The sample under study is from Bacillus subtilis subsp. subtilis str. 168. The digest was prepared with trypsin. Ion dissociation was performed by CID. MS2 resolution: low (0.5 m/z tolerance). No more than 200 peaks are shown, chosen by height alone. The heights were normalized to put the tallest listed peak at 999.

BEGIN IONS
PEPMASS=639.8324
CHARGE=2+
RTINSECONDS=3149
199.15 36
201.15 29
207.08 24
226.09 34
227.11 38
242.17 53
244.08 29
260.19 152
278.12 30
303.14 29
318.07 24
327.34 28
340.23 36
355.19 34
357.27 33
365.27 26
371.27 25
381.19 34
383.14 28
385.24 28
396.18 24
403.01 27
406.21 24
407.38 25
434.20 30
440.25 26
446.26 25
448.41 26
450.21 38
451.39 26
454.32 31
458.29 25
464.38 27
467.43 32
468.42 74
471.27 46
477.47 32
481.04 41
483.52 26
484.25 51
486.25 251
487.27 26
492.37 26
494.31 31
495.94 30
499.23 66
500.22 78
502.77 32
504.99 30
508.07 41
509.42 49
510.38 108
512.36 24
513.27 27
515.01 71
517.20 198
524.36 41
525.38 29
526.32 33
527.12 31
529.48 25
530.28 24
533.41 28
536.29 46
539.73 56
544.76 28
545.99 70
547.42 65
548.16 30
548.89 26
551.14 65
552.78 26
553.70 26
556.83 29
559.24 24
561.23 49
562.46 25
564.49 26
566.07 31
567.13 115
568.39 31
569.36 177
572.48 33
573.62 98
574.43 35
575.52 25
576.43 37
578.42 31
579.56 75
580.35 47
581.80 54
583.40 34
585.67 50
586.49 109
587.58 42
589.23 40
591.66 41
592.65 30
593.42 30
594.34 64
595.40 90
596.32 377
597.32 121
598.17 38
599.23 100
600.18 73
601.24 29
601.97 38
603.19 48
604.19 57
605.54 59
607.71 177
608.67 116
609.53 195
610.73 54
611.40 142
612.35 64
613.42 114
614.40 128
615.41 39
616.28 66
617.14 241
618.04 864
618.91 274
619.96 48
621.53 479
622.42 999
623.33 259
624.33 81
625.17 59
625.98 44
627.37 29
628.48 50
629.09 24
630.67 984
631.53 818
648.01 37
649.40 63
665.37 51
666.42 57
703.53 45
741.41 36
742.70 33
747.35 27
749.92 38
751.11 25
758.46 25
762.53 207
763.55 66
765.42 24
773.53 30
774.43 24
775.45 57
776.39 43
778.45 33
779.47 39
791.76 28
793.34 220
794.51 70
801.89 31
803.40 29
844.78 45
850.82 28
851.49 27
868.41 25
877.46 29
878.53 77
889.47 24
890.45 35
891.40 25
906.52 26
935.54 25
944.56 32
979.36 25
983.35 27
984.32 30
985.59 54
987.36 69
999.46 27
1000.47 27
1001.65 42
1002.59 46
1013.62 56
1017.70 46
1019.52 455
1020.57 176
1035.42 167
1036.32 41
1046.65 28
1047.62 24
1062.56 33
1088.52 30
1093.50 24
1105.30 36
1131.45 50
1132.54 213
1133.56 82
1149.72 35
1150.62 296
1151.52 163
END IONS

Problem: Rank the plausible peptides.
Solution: KDGTDLYPEIK
Estimated probability: 99%
Alternative assignments: none

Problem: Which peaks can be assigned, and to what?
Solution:
  226.09 b(2)-H2O
  227.11 b(2)-NH3
  244.08 b(2)
  260.19 y(2)
  486.25 y(4)
  487.27 y(4) M+1
  499.23 b(5)-H2O
  500.22 b(5)-NH3
  510.38 b(9) 2+
  517.20 b(5)
  630.67 precursor-H2O 2+
  762.53 y(6)
  763.55 y(6) M+1
  793.34 b(7)
  794.51 b(7) M+1
  877.46 y(7)
  890.45 b(8)
  891.40 b(8) M+1
  1019.52 b(9)
  1020.57 b(9) M+1
  1035.42 y(9)
  1036.32 y(9) M+1
  1132.54 b(10)
  1150.62 y(10)
  1151.52 y(10) M+1

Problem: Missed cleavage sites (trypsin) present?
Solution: Yes; the enzyme missed 1, after K1.

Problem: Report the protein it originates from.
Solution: Alpha-galactosidase (melA, O34645), residues 208 to 218.

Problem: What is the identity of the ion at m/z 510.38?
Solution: At m/z 510.38 the ion is b(9) 2+, which denotes the first 9 residues (KDGTDLYPE), charge 2+.

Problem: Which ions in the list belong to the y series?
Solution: y2, y4, y6, y7, y9 and y10.